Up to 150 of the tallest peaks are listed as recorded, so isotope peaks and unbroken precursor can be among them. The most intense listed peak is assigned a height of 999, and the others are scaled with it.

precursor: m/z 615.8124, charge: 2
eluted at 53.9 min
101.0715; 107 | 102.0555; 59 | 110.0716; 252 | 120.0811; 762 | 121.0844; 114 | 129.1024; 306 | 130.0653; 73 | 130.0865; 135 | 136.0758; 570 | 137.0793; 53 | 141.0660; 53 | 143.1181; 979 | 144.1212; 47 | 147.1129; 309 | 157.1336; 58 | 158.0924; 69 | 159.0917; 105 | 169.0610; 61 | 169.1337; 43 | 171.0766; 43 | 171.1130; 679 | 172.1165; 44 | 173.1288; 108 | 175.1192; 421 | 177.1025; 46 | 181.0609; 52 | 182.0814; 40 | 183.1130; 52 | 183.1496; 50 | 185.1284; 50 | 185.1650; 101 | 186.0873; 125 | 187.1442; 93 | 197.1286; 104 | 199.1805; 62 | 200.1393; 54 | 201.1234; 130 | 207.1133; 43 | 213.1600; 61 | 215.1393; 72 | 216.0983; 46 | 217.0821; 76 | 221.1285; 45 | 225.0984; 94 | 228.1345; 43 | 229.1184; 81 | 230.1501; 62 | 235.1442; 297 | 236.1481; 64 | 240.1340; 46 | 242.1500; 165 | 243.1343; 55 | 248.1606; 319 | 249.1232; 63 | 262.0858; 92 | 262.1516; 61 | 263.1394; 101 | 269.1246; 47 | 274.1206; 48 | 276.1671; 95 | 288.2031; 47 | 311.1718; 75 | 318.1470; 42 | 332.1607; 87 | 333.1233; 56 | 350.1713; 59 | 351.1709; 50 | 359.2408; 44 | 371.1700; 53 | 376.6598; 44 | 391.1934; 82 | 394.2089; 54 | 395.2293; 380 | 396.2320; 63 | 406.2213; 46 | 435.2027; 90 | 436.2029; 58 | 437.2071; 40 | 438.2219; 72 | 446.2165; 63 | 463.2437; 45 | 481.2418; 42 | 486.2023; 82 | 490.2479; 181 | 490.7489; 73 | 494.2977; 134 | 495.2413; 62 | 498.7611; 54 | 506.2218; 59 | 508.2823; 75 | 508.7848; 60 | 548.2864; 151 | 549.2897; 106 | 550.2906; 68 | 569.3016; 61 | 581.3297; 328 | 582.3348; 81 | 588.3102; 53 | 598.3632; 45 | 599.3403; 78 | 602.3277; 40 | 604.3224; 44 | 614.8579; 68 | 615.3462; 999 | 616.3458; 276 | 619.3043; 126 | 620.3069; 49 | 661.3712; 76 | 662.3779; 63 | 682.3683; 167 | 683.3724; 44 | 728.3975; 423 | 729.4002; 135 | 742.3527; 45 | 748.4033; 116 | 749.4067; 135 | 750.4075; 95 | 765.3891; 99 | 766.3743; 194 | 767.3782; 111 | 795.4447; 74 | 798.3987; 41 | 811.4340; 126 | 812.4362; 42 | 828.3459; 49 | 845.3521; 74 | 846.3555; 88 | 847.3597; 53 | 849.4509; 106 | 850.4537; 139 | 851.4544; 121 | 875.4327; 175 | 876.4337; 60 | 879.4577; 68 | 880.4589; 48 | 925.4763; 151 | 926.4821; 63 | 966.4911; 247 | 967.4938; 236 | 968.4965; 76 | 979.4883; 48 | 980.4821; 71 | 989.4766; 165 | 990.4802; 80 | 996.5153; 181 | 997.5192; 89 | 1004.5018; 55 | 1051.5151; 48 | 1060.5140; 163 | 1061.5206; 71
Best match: GLANM(ox)FSVFTK
Posterior probability: 99%
Modified residues: oxidation on M5 | Monoisotopic mass: 1229.6114 Da | Error: -1.0 ppm | Intensity explained: 40% | Bond coverage: 9 of 10 | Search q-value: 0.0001 | Residues whose order the peaks leave open: G1-L2
Labelled peaks: 120.0811 (imm F); 121.0844 (imm F isotope); 129.1024 (y1-H2O+); 130.0865 (y1-NH3+); 143.1181 (a2+); 144.1212 (a2+ isotope); 147.1129 (y1+); 171.1130 (b2+); 172.1165 (b2+ isotope); 230.1501 (y2-H2O+); 242.1500 (b3+); 248.1606 (y2+); 333.1233 (internal ANM(ox)); 395.2293 (y3+); 396.2320 (y3+ isotope); 406.2213 (y7-CH4SO++); 438.2219 (y7++); 463.2437 (y8-CH4SO++); 481.2418 (internal FSVF); 486.2023 (b5-NH3+); 494.2977 (y4+); 495.2413 (y8++); 581.3297 (y5+); 582.3348 (y5+ isotope); 728.3975 (y6+); 729.4002 (y6+ isotope); 811.4340 (y7-CH4SO+); 812.4362 (y7-CH4SO+ isotope); 875.4327 (y7+); 876.4337 (y7+ isotope); 925.4763 (y8-CH4SO+); 926.4821 (y8-CH4SO+ isotope); 989.4766 (y8+); 990.4802 (y8+ isotope); 996.5153 (y9-CH4SO+); 997.5192 (y9-CH4SO+ isotope); 1060.5140 (y9+); 1061.5206 (y9+ isotope)
Looks chimeric with: REPWLLASQYQDAIR, 3+, precursor 615.99. Ions: 175.1192 (y1+); 288.2031 (y2+); 359.2408 (y3+); 602.3277 (y5+); 682.3683 (b5+); 765.3891 (y6+); 980.4821 (y8+); 1051.5151 (y9+)

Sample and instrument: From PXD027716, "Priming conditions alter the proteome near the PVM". The sample was prepared from Mus musculus. Sample conditions: strain: T. gondii ME49 expressing GFP and luciferase; material: bone marrow-derived dendritic cells; treatment: Toxoplasma gondii infection; time: 2 h post-infection. The sample was digested using trypsin. Mass spectrometer Q Exactive HF, fragmentation HCD.